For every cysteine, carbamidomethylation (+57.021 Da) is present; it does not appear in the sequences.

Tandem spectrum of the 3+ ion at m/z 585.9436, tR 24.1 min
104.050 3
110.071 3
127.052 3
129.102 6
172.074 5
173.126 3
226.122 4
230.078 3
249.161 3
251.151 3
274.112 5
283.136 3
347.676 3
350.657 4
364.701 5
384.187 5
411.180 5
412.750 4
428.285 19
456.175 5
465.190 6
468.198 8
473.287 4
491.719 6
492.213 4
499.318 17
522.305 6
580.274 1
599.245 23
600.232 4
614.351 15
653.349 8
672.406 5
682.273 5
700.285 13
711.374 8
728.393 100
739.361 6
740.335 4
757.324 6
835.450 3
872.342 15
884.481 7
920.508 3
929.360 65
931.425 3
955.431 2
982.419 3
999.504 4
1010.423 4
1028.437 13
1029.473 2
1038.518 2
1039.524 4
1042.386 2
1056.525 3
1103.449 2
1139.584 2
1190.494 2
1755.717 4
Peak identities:
- y4, 428.285
- y5 +A, 499.318
- y6 +D, 614.351
- y7 +N, 728.393
- y7++, 364.701
- y9 +GV, 884.481
- y10 +D, 999.504
- y11 +G, 1056.525
- b2 +HI, 251.151
- b3 +C, 411.180
- b4 +G, 468.198
- b5 +M, 599.245
- b6 +T, 700.285
- b7 +G, 757.324
- b8 +D, 872.342
- b9 +G, 929.360
- b9++, 465.190
- b10 +V, 1028.437
- y1-H2O, 129.102
- y7-NH3, 711.374
- y11-H2O, 1038.518
- y11-NH3, 1039.524
- y12-H2O, 1139.584
- b6-H2O, 682.273
- b9-H2O++, 456.175
- b10-H2O, 1010.423
- prec-NH3+++, 580.274
- int. ND, 230.078
- imm(H), 110.071
First choice: HICGMTGDGVNDAPALK (near certain)
Calculated monoisotopic mass: 1754.8080 Da; Mass error: +0.6 ppm; Cleavages seen: 12 of 16; Residues whose order the peaks leave open: H1-I2, P14-K17

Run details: Species of origin: Actinidia chinensis. Conditions of this sample: material: extracellular vesicles from pollen; treatment: germinated pollen; medium: germination medium (10% sucrose, boric acid, calcium nitrate). The digesting enzyme was trypsin. Data acquired on TripleTOF 6600.